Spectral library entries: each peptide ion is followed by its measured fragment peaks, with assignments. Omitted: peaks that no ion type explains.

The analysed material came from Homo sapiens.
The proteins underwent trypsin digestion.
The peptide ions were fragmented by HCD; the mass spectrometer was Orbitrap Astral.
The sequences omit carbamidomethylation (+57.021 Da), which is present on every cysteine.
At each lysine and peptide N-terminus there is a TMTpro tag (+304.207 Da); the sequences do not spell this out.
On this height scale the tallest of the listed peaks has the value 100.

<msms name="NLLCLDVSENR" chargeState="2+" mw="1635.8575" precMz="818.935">
<masses>175.119 289.162 389.150 419.260 532.345 604.304 719.331 810.423 1033.562 1105.530</masses>
<heights>15 18 13 23 19 100 17 19 20 22</heights>
<label>"y1" "y2" "internal-CLD" "b1" "b2" "y5" "y6" "precursor-NH3^2" "b6" "y9"</label>
</msms>
Confidence in the match: secure